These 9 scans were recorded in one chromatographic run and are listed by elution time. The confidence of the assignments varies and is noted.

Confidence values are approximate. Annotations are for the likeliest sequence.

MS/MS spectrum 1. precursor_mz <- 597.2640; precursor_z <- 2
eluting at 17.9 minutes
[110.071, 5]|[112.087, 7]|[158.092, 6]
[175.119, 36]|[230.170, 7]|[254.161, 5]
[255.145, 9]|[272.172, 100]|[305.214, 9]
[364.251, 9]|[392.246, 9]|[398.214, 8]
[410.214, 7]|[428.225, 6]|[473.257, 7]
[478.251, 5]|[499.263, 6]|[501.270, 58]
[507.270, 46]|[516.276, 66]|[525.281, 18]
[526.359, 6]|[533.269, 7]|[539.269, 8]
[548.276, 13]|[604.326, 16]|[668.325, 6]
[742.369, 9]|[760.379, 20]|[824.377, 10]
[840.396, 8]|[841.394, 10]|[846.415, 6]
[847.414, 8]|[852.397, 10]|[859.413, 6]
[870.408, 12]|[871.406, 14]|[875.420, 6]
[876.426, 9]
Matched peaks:
112.09 → immonium R-NH3
158.09 → y1-NH3
175.12 → y1
254.16 → y2-H2O
255.15 → y2-NH3
272.17 → y2
305.21 → whole tag
364.25 → a1
392.25 → b1
428.23 → y4-H3PO4
548.28 → precursor-H3PO4^2
604.33 → b3-CH4SO
668.33 → b3
824.38 → b5-H3PO4
Suggested sequence: (tmtpro)-SM(ox)ESS(ph)PR
Match confidence: 95%
Could also be: none close

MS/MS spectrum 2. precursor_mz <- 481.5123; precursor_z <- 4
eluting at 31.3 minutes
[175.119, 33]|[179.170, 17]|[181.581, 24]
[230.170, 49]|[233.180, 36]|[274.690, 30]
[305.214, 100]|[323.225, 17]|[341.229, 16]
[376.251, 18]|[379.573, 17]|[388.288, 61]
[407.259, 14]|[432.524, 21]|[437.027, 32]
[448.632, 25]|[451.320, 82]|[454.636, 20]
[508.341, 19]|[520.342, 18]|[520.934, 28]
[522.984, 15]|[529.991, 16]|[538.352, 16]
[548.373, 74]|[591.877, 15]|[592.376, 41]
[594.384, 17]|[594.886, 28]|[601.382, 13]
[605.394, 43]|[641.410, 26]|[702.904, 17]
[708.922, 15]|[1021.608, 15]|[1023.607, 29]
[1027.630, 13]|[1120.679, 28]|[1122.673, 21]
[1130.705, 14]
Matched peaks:
274.69 → y2^2
305.21 → whole tag
451.32 → y1
548.37 → y2
605.39 → y3
Suggested sequence: (tmtpro)-T(ph)M(ox)TDILSRGPK(tmtpro)
Match confidence: 45%
Could also be: (tmtpro)-TM(ox)T(ph)DILSRGPK(tmtpro) (confidence 35%); (tmtpro)-TM(ox)TDILS(ph)RGPK(tmtpro) (confidence 10%)
These differ only in where the modification sits.

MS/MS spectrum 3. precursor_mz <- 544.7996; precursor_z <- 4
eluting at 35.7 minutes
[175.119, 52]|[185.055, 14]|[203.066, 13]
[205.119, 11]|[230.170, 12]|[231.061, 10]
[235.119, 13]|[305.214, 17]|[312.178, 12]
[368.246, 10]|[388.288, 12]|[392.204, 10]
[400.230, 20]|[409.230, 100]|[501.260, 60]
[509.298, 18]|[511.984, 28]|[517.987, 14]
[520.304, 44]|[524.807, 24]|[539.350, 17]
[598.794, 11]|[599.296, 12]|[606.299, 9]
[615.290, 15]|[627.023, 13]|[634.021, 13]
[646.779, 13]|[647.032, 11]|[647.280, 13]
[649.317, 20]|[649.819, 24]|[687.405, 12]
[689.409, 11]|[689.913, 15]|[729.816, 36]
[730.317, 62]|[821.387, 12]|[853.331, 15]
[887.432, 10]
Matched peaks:
175.12 → y1
305.21 → whole tag
400.23 → y3
501.26 → y9^2
520.30 → precursor-H3PO4^4
539.35 → b5-H3PO4^2
887.43 → y8-NH3
Suggested sequence: (tmtpro)-LK(tmtpro)GTS(ph)PSSSSRPQR
Match confidence: 50%
Could also be: (tmtpro)-LK(tmtpro)GT(ph)SPSSSSRPQR (confidence 10%)
These differ only in where the modification sits.

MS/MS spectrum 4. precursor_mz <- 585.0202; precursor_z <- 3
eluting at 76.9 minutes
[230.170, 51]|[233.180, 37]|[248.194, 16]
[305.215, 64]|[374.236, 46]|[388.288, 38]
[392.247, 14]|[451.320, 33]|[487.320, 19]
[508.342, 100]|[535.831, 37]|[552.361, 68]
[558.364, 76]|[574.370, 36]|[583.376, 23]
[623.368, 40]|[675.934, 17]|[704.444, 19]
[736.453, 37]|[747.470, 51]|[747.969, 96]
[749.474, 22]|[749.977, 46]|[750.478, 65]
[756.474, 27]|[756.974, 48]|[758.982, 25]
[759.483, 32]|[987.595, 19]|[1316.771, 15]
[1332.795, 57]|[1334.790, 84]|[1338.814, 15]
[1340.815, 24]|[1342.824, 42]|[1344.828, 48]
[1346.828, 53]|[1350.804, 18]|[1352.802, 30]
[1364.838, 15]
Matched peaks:
305.22 → whole tag
451.32 → y1
487.32 → b2-H3PO4
508.34 → y2
552.36 → precursor-H3PO4^3
574.37 → b5-H3PO4^2
623.37 → y3
736.45 → y4
Suggested sequence: (tmtpro)-S(ph)IK(tmtpro)LDGK(tmtpro)
Match confidence: 99%
Could also be: none close
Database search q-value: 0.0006

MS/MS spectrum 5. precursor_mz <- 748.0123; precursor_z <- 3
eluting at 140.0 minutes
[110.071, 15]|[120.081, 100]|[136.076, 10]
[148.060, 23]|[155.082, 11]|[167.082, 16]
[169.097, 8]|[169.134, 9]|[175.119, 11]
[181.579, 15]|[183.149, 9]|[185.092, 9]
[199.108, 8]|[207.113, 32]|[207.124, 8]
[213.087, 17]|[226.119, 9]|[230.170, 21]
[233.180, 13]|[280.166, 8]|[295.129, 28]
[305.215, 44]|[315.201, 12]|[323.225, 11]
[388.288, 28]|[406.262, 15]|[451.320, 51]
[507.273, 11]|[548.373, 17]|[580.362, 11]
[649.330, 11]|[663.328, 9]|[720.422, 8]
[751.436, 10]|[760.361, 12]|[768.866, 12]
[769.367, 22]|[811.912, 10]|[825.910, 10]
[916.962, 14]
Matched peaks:
110.07 → immonium H
120.08 → immonium F
148.06 → y1
295.13 → y2
305.22 → whole tag
406.26 → b1
768.87 → b12-H3PO4^2
Suggested sequence: (tmtpro)-TS(ph)SLDNEGPHPDLLSFE
Match confidence: 45%
Could also be: (tmtpro)-TSS(ph)LDNEGPHPDLLSFE (confidence 40%)
These differ only in where the modification sits.

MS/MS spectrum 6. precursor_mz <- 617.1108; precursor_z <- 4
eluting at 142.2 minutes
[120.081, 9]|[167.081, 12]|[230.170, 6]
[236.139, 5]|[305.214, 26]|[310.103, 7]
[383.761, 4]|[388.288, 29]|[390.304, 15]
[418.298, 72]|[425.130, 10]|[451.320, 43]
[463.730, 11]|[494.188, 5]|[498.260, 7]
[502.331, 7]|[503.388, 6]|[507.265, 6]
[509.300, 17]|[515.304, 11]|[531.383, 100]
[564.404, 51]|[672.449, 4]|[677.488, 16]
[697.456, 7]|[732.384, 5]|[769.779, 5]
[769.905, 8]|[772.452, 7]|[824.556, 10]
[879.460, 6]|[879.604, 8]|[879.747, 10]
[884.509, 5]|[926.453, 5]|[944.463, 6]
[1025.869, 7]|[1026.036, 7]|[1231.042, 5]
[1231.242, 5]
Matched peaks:
120.08 → immonium F
305.21 → whole tag
390.30 → a1
418.30 → b1
451.32 → y1
503.39 → a2
531.38 → b2
564.40 → y2
672.45 → y6^2
677.49 → y3
697.46 → b4-H3PO4
772.45 → b9-H3PO4^2
824.56 → y4
Suggested sequence: (tmtpro)-IIPS(ph)PDDSK(tmtpro)FLLK(tmtpro)
Match confidence: 98%
Could also be: none close
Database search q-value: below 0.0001

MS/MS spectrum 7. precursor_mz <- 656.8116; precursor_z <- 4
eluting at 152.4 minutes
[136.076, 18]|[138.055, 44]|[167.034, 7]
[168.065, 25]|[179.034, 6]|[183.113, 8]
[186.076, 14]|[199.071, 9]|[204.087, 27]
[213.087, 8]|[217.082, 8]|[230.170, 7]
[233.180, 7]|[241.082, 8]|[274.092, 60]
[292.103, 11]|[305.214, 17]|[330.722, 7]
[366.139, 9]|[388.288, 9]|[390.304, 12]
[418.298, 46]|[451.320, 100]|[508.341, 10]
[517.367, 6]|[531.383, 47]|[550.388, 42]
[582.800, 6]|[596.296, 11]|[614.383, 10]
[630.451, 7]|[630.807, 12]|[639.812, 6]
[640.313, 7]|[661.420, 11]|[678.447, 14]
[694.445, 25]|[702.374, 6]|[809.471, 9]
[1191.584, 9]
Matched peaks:
136.08 → immonium Y
199.07 → ES-H2O internal
217.08 → ES internal
305.21 → whole tag
390.30 → a1
418.30 → b1
451.32 → y1
531.38 → b2
550.39 → y2
661.42 → y3-NH3
678.45 → y3
694.45 → b3
809.47 → b4
Suggested sequence: (tmtpro)-IIYDS(ph)DS(ph)ESEETLQVK(tmtpro)
Match confidence: 25%
Could also be: (tmtpro)-IIYDS(ph)DSES(ph)EETLQVK(tmtpro) (confidence 20%); (tmtpro)-IIYDS(ph)DSESEET(ph)LQVK(tmtpro) (confidence 15%); (tmtpro)-IIYDSDS(ph)ES(ph)EETLQVK(tmtpro) (confidence 10%)
These differ only in where the modification sits.

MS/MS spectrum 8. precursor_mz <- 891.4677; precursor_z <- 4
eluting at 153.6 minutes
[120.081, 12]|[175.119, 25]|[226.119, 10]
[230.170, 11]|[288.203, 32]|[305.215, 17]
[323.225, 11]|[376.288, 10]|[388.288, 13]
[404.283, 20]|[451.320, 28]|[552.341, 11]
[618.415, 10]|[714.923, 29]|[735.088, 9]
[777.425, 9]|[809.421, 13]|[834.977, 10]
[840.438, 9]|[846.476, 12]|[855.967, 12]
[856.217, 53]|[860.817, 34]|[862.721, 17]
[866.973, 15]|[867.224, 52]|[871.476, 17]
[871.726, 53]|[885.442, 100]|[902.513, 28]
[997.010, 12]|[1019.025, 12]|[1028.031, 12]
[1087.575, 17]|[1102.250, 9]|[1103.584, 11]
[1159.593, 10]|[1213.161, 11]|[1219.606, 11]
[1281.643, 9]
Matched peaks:
120.08 → immonium F
175.12 → y1
288.20 → y2
305.22 → whole tag
376.29 → a1
404.28 → b1
552.34 → b7^2
618.42 → b3
714.92 → b10^2
866.97 → precursor-H3PO4^4
867.22 → precursor-H3PO4^4 M+1
885.44 → y7
902.51 → b13^2
1019.03 → y17-H3PO4^2
Suggested sequence: (tmtpro)-VLTLSERPLDFLDLERPPTT(ph)PQNEEIR
Match confidence: 70%
Could also be: (tmtpro)-VLTLSERPLDFLDLERPPT(ph)TPQNEEIR (confidence 10%); (tmtpro)-VLTLS(ph)ERPLDFLDLERPPTTPQNEEIR (confidence 10%)
These differ only in where the modification sits.

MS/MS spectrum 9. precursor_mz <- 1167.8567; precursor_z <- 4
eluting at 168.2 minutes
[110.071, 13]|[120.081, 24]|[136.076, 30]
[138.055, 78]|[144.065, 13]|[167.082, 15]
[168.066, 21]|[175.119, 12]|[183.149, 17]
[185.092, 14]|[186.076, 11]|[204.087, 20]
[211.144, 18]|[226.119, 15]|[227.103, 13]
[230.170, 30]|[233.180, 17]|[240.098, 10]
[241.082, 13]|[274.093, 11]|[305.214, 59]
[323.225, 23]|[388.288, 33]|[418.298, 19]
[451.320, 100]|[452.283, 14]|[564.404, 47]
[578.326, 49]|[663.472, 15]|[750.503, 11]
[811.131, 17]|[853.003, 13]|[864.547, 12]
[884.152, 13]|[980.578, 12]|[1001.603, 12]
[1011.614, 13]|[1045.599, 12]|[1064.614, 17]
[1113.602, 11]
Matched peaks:
120.08 → immonium F
136.08 → immonium Y
305.21 → whole tag
451.32 → y1
452.28 → b1
564.40 → y2
578.33 → b3-H3PO4
663.47 → y3
750.50 → y4
864.55 → y5
1011.61 → y6
1045.60 → b8-H3PO4
1064.61 → b15-H3PO4^2
1113.60 → b15^2
Suggested sequence: (tmtpro)-FGS(ph)PVLGTPK(tmtpro)EPVVEVYSC(cam)SYC(cam)TNSPIFNSVLK(tmtpro)
Match confidence: 85%
Could also be: none close
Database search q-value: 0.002

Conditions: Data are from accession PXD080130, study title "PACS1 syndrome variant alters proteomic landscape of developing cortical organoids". The sample comes from Homo sapiens. Experimental condition: material: cortical organoids. The digesting enzyme was trypsin. Instrument used: Orbitrap Fusion Lumos. Fragmentation used: HCD.